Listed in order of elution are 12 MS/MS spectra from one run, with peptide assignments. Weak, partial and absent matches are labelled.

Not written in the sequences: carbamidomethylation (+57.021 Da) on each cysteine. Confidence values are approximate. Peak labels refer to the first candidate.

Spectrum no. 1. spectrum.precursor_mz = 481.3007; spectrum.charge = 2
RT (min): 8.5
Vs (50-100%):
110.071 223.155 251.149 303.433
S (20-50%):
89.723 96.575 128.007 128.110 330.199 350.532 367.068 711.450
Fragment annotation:
y6 711.450
b2 251.149
a2 223.155
imm. H 110.071
Peptide: HLVISHKK
Estimated confidence: weak

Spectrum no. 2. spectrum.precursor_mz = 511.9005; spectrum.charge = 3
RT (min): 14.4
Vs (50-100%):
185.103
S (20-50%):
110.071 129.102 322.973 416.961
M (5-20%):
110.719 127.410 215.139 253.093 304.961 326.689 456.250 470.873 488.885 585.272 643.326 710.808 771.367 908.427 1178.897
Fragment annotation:
y5 585.272
y7 771.367
y8 908.427
y12²⁺ 710.808
a2 215.139
imm. H 110.071
Peptide: IEDHMHSVGHSER
Estimated confidence: strong

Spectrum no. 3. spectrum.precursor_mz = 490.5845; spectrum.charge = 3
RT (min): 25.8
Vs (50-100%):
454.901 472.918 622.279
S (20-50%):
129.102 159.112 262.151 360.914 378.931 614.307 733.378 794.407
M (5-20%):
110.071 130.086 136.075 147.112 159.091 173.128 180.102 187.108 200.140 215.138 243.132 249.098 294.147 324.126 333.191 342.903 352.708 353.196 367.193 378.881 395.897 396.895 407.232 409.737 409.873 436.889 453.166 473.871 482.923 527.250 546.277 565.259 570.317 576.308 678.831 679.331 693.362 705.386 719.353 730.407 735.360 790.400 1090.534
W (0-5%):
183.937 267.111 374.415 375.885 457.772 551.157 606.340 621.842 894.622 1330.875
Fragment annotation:
y1 147.112
y2 333.191
y5 576.308
y6²⁺ 352.708
y10 1090.534
y11²⁺ 614.307
y11³⁺ 409.873
y12²⁺ 678.831
b2 243.132
y1-H2O 129.102
y1-NH3 130.086
a2 215.138
imm. H 110.071
imm. W 159.091
y12²⁺ iso1 679.331
Peptide: IEHGEEAKGSVWK
Estimated confidence: strong

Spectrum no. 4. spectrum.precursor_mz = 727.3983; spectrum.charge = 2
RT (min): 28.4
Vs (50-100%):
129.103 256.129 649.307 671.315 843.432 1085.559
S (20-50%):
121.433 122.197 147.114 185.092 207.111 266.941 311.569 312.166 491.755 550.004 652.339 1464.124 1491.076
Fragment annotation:
y1 147.114
y7 843.432
y9 1085.559
b2 185.092
b3 256.129
y1-H2O 129.103
Peptide: SPALNKGYNSFKK
Estimated confidence: strong

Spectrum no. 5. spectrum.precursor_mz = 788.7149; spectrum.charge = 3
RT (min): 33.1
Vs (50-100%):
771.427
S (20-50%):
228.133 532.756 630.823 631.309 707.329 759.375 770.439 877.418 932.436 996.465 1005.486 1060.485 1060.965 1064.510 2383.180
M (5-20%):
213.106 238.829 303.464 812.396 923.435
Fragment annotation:
y5 631.309
y6 759.375
b3 228.133
b8 812.396
y16-NH3²⁺ 932.436
y17-NH3²⁺ 996.465
y18-NH3²⁺ 1060.485
b9-NH3 923.435
Peptide: GAVQQQEAQQHEGTLQQQEAR
Estimated confidence: weak

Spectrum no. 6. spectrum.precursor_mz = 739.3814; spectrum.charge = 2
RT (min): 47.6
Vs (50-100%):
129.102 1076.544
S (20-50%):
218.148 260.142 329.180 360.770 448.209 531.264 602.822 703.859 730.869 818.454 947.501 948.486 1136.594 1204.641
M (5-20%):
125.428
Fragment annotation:
y2 218.148
y8 818.454
y9 947.501
y10 1076.544
y11 1204.641
y11²⁺ 602.822
y13²⁺ 703.859
b5 531.264
y1-H2O 129.102
y3-H2O 329.180
prec-NH3²⁺ 730.869
internal MK 260.142
Peptide: AAMKEETSLGLEAK
Estimated confidence: strong

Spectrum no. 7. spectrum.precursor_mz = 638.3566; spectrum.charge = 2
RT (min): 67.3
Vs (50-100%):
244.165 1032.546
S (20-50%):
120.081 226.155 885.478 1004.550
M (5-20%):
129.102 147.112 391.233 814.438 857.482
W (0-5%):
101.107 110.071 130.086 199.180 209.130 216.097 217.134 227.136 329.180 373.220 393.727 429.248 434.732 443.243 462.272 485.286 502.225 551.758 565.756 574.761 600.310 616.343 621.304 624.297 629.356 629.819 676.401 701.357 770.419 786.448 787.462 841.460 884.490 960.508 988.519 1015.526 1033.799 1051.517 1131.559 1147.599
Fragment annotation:
y1 147.112
y2 244.165
y3 391.233
y4 462.272
y6 676.401
b2 216.097
b3 329.180
b4 485.286
b5 600.310
b6 701.357
b7 814.438
b8 885.478
b8²⁺ 443.243
b9 1032.546
y1-H2O 129.102
y1-NH3 130.086
y2-H2O 226.155
y2-NH3 227.136
y3-H2O 373.220
b8-NH3²⁺ 434.732
b9-NH3 1015.526
a7 786.448
a8 857.482
a9 1004.550
prec-H2O²⁺ 629.356
internal IAFP 429.248
imm. K 101.107
imm. F 120.081
Peptide: TNLRDTIAFPK
Estimated confidence: very strong

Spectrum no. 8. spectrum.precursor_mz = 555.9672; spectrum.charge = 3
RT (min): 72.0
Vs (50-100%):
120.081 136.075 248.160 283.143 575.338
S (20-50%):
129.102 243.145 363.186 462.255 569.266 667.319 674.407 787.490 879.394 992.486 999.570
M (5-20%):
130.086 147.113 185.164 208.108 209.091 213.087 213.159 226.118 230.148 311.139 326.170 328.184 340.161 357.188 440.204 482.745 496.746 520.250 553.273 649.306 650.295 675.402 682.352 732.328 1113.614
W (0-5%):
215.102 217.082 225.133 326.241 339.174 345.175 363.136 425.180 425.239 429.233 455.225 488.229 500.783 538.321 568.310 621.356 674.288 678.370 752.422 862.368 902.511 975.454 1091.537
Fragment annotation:
y1 147.113
y2 248.160
y3 363.186
y4 462.255
y5 575.338
y6 674.407
y7 787.490
y8 902.511
y9 999.570
y10 1113.614
y11²⁺ 621.356
b2 311.139
b3 425.180
b4 553.273
b5 667.319
b7 879.394
b7²⁺ 440.204
b8 992.486
b8²⁺ 496.746
y1-H2O 129.102
y1-NH3 130.086
y2-H2O 230.148
y3-H2O 345.175
b5-H2O 649.306
b5-NH3 650.295
b7-NH3 862.368
b8-NH3 975.454
b8-NH3²⁺ 488.229
a2 283.143
internal LV-CO 185.164
internal PD 213.087
internal LV 213.159
internal VD 215.102
internal DT 217.082
internal NK 243.145
internal PDL 326.170
internal LVL 326.241
internal DLV 328.184
internal NKN 357.188
internal PDLV 425.239
internal LVDT 429.233
internal KNPD 455.225
internal YNKN 520.250
internal PDLVL 538.321
imm. F 120.081
imm. Y 136.075
Peptide: FYNKNPDLVLVDTK
Estimated confidence: very strong

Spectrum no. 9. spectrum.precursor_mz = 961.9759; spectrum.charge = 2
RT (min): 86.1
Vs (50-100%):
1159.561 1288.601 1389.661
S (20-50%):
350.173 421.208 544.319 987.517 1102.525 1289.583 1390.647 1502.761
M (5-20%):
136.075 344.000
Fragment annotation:
y5 544.319
y9 987.517
y11 1159.561
y12 1288.601
y13 1389.661
y14 1502.761
b3 350.173
b4 421.208
imm. Y 136.075
Peptide: SVYALTEGDSQEVQAGLR
Estimated confidence: strong

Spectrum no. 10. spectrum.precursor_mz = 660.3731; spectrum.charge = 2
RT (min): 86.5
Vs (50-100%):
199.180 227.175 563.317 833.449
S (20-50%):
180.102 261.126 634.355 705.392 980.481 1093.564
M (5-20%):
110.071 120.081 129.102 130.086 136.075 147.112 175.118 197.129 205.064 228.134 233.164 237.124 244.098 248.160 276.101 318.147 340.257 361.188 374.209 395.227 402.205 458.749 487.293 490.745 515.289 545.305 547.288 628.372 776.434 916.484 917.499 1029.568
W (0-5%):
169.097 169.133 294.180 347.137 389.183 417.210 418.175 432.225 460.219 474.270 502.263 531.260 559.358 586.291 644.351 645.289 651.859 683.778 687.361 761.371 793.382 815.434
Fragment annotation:
y1 147.112
y2 248.160
y3 395.227
y5 563.317
y6 634.355
y7 705.392
y8 776.434
y9 833.449
y10 980.481
y10²⁺ 490.745
y11 1093.564
y11²⁺ 547.288
b2 227.175
b3 340.257
b4 487.293
y1-H2O 129.102
y1-NH3 130.086
y5-H2O 545.305
y9-H2O 815.434
y10-CH4SO 916.484
y10-CH4SO²⁺ 458.749
y11-CH4SO 1029.568
y11-CH4SO²⁺ 515.289
a2 199.180
prec-CH4SO²⁺ 628.372
prec-NH3²⁺ 651.859
internal AP 169.097
internal M[+15.9949]G 205.064
internal LM[+15.9949] 261.126
internal M[+15.9949]GA 276.101
internal LM[+15.9949]G 318.147
internal M[+15.9949]GAA 347.137
internal ILM[+15.9949] 374.209
internal LM[+15.9949]GA 389.183
internal PAFT 417.210
imm. F 120.081
Peptide: LILM[+15.9949]GAAAPAFTK
Estimated confidence: very strong

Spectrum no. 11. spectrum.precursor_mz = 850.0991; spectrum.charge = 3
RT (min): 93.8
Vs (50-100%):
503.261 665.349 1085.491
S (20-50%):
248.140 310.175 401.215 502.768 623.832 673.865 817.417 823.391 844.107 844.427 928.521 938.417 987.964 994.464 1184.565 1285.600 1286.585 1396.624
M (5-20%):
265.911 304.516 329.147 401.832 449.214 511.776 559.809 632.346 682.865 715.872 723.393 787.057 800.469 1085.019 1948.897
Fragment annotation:
y2 310.175
y7 823.391
y8 938.417
y9 1085.491
y10 1184.565
y11 1285.600
y17²⁺ 987.964
b9²⁺ 511.776
b11²⁺ 632.346
b12²⁺ 682.865
y12-NH3 1396.624
b9-H2O²⁺ 502.768
b9-NH3²⁺ 503.261
b10-NH3²⁺ 559.809
b11-NH3²⁺ 623.832
b12-H2O²⁺ 673.865
b13-H2O²⁺ 723.393
a2 248.140
prec-H2O³⁺ 844.107
prec-NH3³⁺ 844.427
internal PVHD 449.214
Peptide: QFGIKPVHDIQTVFDGNENVYK
Estimated confidence: strong

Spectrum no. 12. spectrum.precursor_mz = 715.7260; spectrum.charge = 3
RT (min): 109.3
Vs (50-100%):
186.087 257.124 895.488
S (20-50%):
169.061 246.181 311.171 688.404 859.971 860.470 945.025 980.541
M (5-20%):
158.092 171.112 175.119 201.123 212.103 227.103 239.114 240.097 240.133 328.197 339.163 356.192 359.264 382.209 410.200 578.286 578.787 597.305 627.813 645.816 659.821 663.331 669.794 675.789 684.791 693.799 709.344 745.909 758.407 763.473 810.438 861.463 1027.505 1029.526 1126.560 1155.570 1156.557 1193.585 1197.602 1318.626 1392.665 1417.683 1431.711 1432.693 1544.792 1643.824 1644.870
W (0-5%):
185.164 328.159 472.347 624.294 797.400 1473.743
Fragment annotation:
y2 246.181
y3 359.264
y4 472.347
y6 763.473
y11²⁺ 688.404
y12²⁺ 745.909
y13²⁺ 810.438
y14²⁺ 859.971
y15²⁺ 895.488
y16²⁺ 945.025
y17²⁺ 980.541
b2 186.087
b3 257.124
b4 356.192
y7-NH3 861.463
b2-NH3 169.061
b3-H2O 239.114
b3-NH3 240.097
b4-NH3 339.163
b5-NH3 410.200
a2 158.092
a4 328.197
internal AV 171.112
y14²⁺ iso1 860.470
Peptide: ANAVAVEDLREVDQYILVK
Estimated confidence: very strong

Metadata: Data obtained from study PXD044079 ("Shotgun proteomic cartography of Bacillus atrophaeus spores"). Sampled organism(s): Bacillus atrophaeus ATCC 9372. Sample details: strain: ATCC 9372; material: spores; extract: SDS-PAGE single band, trypsin digest. Digest: trypsin. The instrument used was Q Exactive HF.